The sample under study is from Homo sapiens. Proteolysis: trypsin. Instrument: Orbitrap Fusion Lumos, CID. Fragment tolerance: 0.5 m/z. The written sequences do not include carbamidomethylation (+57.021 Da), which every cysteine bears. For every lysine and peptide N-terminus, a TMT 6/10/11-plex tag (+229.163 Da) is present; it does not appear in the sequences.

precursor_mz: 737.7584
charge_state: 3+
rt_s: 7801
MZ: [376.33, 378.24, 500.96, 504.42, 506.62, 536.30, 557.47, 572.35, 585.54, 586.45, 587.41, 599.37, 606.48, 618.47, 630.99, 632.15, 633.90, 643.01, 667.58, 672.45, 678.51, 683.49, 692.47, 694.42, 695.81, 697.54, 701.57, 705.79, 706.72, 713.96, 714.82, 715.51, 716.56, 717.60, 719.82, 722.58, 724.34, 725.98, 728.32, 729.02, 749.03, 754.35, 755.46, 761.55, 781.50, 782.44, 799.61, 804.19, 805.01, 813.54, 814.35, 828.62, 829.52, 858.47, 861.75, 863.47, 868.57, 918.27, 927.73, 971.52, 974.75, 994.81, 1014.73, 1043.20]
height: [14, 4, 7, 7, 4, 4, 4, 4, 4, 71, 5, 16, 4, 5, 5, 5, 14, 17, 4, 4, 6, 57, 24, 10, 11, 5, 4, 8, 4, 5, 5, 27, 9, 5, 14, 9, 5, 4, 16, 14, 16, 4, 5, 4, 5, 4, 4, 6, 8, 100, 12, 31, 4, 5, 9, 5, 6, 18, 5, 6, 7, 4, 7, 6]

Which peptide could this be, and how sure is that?
MSGLHISGGQSVLEPIK (prob. 99%)

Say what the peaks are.
813.54 (b14++) | 586.45 (y3) | 683.49 (b12-H2O++) | 828.62 (y5) | 715.51 (y4) | 692.47 (b12++) | 643.01 (b11++) | 749.03 (b13++) | 599.37 (b10++) | 376.33 (y1) | 633.90 (b11-H2O++) | 729.02 (y12++) | 716.56 (y4 isotope) | 1014.73 (y7) | 868.57 (b6) | 587.41 (y3 isotope) | 927.73 (y6) | 755.46 (b5) | 618.47 (b4) | 697.54 (y4-H2O) | 829.52 (y5 isotope) | 672.45 (y11++)

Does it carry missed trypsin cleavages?
No.